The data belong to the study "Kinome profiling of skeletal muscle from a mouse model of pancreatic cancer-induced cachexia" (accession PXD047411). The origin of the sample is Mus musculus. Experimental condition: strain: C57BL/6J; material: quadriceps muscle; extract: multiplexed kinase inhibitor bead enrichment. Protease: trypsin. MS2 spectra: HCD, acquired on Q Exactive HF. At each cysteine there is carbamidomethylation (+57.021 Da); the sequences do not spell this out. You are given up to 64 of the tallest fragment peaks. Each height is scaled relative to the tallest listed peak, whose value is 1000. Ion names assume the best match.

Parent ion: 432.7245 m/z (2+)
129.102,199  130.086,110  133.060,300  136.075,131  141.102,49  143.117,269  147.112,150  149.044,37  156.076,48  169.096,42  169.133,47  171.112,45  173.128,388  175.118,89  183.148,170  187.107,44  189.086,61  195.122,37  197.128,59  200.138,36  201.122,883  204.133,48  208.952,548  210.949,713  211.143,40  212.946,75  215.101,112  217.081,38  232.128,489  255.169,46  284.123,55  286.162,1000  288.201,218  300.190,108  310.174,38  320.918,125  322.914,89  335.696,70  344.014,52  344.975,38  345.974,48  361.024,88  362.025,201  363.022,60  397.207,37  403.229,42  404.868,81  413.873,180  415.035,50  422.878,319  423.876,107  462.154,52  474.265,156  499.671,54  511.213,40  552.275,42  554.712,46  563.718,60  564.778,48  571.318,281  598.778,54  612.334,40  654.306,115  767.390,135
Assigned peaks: 147.112: y1; 310.174: y2; 397.207: y3; 654.306: y5; 767.390: y6; 211.143: b2; 129.102: y1-H2O; 130.086: y1-NH3; 183.148: a2; 136.075: immonium Y
Candidate: PLEQSYK [low]
Neutral mass: 863.434 Da